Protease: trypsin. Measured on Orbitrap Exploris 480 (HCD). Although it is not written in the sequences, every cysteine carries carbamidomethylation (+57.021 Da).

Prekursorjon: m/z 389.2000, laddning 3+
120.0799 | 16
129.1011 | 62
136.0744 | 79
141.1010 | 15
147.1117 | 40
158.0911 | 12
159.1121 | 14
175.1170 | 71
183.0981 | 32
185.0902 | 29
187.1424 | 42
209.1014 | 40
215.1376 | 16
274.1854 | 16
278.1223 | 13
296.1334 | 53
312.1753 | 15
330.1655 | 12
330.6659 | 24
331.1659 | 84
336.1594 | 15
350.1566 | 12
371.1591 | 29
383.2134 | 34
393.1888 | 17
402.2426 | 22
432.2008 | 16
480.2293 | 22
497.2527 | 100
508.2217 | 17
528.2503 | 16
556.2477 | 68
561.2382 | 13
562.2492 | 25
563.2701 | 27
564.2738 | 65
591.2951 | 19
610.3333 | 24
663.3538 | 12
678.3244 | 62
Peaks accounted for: 175.1170 y1 | 312.1753 y2 | 383.2134 y3 | 497.2527 y4 | 610.3333 y5 | 209.1014 b2 | 296.1334 b3 | 393.1888 b4 | 556.2477 b5 | 158.0911 y1-NH3 | 480.2293 y4-NH3 | 278.1223 b3-H2O | 528.2503 a5 | 185.0902 internal-SP | 136.0744 immonium Y
Peptide candidates: {"HASPYINAHR": "99%"}
Formula: C51H76N18O14
Theoretical neutral mass: 1164.5788 Da
Precursor mass error: -0.6 ppm
Matched intensity: 46%
Bond coverage: 8 of 9
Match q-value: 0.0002